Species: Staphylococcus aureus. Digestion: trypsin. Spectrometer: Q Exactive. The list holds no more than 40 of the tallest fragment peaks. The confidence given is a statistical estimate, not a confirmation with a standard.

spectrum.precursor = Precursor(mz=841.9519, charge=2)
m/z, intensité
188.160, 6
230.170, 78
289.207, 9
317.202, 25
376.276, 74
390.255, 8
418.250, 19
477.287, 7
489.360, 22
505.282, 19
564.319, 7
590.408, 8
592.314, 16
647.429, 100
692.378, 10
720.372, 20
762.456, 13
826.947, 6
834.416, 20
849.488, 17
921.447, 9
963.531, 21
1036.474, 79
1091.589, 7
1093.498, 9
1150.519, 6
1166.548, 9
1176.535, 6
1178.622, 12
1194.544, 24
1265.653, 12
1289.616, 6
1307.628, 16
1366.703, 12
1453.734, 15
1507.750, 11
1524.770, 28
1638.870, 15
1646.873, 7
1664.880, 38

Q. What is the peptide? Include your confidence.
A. [TMT6plex]-STSSQNSDGTIK[TMT6plex]
Conf.: 99%
Not ruled out: nothing close

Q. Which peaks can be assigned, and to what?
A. 230.170 -> cleaved tag; 289.207 -> a1; 317.202 -> b1; 376.276 -> y1; 390.255 -> a2; 418.250 -> b2; 477.287 -> a3; 489.360 -> y2; 505.282 -> b3; 564.319 -> a4; 590.408 -> y3; 592.314 -> b4; 647.429 -> y4; 692.378 -> a5; 720.372 -> b5; 762.456 -> y5; 834.416 -> b6; 849.488 -> y6; 921.447 -> b7; 963.531 -> y7; 1036.474 -> b8; 1091.589 -> y8; 1093.498 -> b9; 1166.548 -> a10; 1176.535 -> b10-H2O; 1178.622 -> y9; 1194.544 -> b10; 1265.653 -> y10; 1289.616 -> b11-H2O; 1307.628 -> b11; 1366.703 -> y11

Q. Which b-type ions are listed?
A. b1, b2, b3, b4, b5, b6, b7, b8, b9, b10 and b11.